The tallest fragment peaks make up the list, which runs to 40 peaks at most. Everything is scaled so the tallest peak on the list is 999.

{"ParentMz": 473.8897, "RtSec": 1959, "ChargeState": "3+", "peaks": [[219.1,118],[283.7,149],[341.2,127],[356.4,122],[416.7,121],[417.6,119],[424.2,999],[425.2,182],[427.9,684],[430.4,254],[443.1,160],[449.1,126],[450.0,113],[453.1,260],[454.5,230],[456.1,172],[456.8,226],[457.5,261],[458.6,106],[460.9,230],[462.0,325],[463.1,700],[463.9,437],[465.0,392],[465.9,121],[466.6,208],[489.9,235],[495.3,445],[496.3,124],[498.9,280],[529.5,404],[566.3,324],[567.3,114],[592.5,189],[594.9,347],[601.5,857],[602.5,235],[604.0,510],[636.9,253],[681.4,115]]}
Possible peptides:
  FANKDYDAAYNK (99%)
Modifications: none
Matched intensity: 50%
Cleavages seen: 6 of 11
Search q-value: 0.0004
Neutral mass: 1418.647 Da
Assignments: b2 (219.1); y5^2+ (283.7); y6^2+ (341.2); y3 (424.2); y3 13C (425.2); b7^2+ (427.9); b4-H2O (443.1); b8^2+ (463.1); y4 (495.3); y4 13C (496.3); b9^2+ (498.9); y5 (566.3); y5 13C (567.3); y10^2+ (601.5); y11^2+ (636.9); y6 (681.4)

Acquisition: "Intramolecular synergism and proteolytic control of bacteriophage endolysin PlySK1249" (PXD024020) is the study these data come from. The study's record names Streptococcus agalactiae FSL S3-026 and Streptococcus dysgalactiae subsp. equisimilis SK1249. The digesting enzyme was trypsin. MS2 resolution: low (0.5 m/z tolerance).